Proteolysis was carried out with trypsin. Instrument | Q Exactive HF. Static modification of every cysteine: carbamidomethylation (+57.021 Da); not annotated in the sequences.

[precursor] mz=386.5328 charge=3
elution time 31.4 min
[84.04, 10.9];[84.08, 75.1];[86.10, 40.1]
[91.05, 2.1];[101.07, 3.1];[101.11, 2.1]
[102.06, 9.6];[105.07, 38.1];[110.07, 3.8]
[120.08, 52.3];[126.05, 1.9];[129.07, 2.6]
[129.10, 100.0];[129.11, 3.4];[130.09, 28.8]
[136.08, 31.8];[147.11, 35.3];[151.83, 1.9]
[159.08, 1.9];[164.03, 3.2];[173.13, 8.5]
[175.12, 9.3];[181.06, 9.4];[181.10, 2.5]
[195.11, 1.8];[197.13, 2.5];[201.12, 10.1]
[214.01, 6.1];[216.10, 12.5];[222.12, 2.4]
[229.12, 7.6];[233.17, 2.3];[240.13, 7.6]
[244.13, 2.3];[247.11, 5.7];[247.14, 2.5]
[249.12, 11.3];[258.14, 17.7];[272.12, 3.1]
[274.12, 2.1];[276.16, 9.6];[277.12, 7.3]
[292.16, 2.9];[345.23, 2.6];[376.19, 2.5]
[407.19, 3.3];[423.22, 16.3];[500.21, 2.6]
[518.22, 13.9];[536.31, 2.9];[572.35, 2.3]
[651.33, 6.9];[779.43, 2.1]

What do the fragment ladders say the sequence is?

The precursor, m/z 386.5328 with charge state 3+, has neutral mass 1156.577 Da.

Reading the y ions from the C-terminus, with water plus a proton (19.018) as the start:
y1 147.11: +128.09 = K
y2 276.16: +129.05 = E
y3 423.22: +147.06 = F
y4 536.31: +113.09 = L/I
y5 651.33: +115.02 = D
y6 779.43: +128.10 = K
From the last y ion to the whole peptide (MH+): 378.15 = an unassigned stretch

Combined: <gap 378.15>KDLFEK. These steps give only the mass of each gap. Leu and Ile weigh the same, so both are written L.

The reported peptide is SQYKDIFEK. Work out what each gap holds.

SQY weighs 378.154, for the gap of 378.15.
The whole peptide comes to 1156.576 Da, against 1156.577 measured.

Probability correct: 99%
Explained peaks: 84.04 is immonium E-H2O; 84.08 is immonium K-NH3; 86.10 is immonium L/I; 101.07 is immonium Q; 101.11 is immonium K; 102.06 is immonium E; 120.08 is immonium F; 129.10 is y1-H2O; 130.09 is y1-NH3; 136.08 is immonium Y; 147.11 is y1; 216.10 is b2; 258.14 is y2-H2O; 276.16 is y2; 376.19 is internal DIF; 407.19 is internal YKD; 423.22 is y3; 536.31 is y4; 651.33 is y5; 779.43 is y6